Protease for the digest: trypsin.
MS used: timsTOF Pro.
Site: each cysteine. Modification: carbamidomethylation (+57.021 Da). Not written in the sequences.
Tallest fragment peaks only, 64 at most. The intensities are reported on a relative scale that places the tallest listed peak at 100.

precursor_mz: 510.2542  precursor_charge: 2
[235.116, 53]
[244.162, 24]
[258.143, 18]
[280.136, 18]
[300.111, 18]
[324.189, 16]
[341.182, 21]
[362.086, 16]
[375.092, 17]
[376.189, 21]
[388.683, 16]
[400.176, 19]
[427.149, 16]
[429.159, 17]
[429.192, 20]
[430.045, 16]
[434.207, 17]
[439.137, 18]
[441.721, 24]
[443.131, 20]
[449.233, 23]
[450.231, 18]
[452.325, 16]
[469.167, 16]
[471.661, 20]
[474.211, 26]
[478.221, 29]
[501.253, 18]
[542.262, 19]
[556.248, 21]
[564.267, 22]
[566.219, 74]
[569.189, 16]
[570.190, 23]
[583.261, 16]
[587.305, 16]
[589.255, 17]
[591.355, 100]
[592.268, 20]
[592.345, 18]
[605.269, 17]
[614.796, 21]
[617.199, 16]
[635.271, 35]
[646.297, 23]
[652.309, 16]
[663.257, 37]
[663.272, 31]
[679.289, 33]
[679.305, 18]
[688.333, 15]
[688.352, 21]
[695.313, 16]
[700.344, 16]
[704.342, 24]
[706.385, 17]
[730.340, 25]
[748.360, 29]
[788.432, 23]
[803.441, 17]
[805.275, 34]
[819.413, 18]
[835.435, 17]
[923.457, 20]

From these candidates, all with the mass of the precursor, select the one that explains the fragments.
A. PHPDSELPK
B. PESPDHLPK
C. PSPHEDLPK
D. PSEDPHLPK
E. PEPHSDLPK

Option D. Matched fragment ions of the b and y series: 5 for A, 4 for B, 4 for C, 7 for D and 3 for E.

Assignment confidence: 0.95
What each peak is:
244.162	y2+
388.683	b7++
429.159	b4+
501.253	prec-H2O++
591.355	y5+
635.271	a6+
663.272	b6+
706.385	y6+
835.435	y7+